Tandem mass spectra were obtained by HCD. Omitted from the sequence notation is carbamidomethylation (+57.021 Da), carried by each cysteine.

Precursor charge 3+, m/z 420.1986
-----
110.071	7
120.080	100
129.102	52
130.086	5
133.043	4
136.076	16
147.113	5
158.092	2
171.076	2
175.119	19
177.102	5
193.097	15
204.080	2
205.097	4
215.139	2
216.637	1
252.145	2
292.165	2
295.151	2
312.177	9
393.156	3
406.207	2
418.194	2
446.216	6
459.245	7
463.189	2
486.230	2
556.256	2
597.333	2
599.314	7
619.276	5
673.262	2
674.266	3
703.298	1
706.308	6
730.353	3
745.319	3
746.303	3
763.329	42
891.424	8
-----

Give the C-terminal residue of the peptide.
Arginine, symbol R.

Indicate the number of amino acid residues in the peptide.
10 residues in total.

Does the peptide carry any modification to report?
No, there is none to report.

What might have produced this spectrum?
FGYKGSCFHR (99%)

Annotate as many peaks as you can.
imm(F) (120.080), y6 (763.329), y1 (175.119), imm(Y) (136.076), y2 (312.177), y7 (891.424), y3 (459.245), imm(H) (110.071), y5 (706.308), y7++ (446.216), y4 (619.276), a2 (177.102), imm(C(cam)) (133.043), b2 (205.097), y6-NH3 (746.303), y6-H2O (745.319), int. YK (292.165), y1-NH3 (158.092), y9++ (556.256), y2-NH3 (295.151), int. GYKG (406.207)

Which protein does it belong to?
Peptidyl-prolyl cis-trans isomerase A (PPIA, P62937), residues 46 to 55.

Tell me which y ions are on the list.
y1, y2, y3, y4, y5, y6, y7 and y9.

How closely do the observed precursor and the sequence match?
Theoretical m/z 420.1977; mass error +2.1 ppm.

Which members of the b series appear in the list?
b2.